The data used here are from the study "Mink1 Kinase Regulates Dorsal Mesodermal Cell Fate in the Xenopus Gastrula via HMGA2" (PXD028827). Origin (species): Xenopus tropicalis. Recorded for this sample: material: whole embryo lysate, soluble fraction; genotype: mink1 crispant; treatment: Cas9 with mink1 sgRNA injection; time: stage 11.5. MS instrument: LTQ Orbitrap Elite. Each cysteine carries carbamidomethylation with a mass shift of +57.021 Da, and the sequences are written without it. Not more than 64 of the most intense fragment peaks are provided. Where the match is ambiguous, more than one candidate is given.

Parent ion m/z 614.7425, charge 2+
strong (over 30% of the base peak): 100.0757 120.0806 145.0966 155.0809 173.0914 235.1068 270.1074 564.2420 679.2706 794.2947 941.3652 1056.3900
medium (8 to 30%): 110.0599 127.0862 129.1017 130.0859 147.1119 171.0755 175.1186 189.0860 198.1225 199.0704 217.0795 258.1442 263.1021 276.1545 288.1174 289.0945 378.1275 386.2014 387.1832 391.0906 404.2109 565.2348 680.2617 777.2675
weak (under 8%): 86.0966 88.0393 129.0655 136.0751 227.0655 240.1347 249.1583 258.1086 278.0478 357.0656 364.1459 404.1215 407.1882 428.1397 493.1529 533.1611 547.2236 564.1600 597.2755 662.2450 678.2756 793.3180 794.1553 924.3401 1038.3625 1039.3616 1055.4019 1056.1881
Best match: ATDFN(deam)N(deam)CQEK (95%)
Modified residues: deamidation on N5 and deamidation on N6
Error: -0.8 ppm
Share of listed intensity explained: 80%
Bonds covered: 8 of 9
Measured neutral mass: 1227.470 Da
Fragment matches: D immonium = 88.0393, F immonium = 120.0806, y1-H2O = 129.1017, y1-NH3 = 130.0859, a2 = 145.0966, y1 = 147.1119, b2-H2O = 155.0809, b2 = 173.0914, internal TD-CO = 189.0860, internal TD-H2O = 199.0704, internal TD = 217.0795, internal DF-CO = 235.1068, internal QE = 258.1086, y2-H2O = 258.1442, internal DF = 263.1021, b3-H2O = 270.1074, y2 = 276.1545, b3 = 288.1174, internal CQ = 289.0945, internal TDF = 364.1459, internal DFN(deam) = 378.1275, y3-H2O = 386.2014, y3-NH3 = 387.1832, internal N(deam)N(deam)C = 391.0906, internal N(deam)CQ = 404.1215, y3 = 404.2109, internal DFN(deam)N(deam) = 493.1529, internal N(deam)CQE = 533.1611, y4 = 564.2420, y5-NH3 = 662.2450, y5 = 679.2706, y6-NH3 = 777.2675, y6 = 794.2947, y7-NH3 = 924.3401, y7 = 941.3652, y8-NH3 = 1039.3616, y8 = 1056.3900